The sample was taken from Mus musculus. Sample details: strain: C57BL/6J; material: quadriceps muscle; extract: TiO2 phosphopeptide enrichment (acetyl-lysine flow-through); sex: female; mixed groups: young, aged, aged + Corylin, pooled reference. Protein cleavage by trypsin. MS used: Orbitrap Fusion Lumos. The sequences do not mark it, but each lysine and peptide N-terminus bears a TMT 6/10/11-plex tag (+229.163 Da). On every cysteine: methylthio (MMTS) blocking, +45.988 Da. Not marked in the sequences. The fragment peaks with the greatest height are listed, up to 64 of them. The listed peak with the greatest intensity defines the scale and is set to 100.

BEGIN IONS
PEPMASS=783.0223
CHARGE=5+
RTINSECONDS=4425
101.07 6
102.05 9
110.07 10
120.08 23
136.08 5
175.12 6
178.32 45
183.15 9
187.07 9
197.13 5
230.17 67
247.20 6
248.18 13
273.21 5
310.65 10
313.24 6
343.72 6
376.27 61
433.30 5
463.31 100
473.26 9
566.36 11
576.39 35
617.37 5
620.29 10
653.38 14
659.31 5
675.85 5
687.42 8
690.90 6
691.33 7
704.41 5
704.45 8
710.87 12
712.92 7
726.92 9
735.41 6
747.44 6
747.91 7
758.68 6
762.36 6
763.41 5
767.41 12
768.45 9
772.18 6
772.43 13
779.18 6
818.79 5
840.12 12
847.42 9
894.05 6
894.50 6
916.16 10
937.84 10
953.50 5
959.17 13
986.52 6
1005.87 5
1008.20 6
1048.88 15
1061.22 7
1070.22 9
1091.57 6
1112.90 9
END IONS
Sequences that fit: {"DQM(+15.99)AATEQDKTPLQQKLDEFGEQLSK": "strong"}
Modified residues: oxidation on M3
Formula: C158[13C]16H284N38[15N]4O56S
Calculated monoisotopic mass: 3910.0805 Da
Error: -1.4 ppm
Bond coverage: 9 of 25
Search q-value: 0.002
Protein match: Sarcoplasmic/endoplasmic reticulum calcium ATPase 1 (Atp2a1, Q8R429)
Species: Mus musculus
Measured neutral mass: 3910.075 Da
Residues the ladder does not order: D1-Q2, T6-T11, P12-E22
Marked peaks: [(101.07, "imm Q"), (102.05, "imm E"), (120.08, "imm F"), (230.17, "intact tag"), (343.72, "y4-18^2"), (376.27, "y1"), (463.31, "y2"), (473.26, "b2"), (576.39, "y3"), (620.29, "b3"), (687.42, "y4-17"), (691.33, "b4"), (704.45, "y4"), (762.36, "b5"), (847.42, "b11^2")]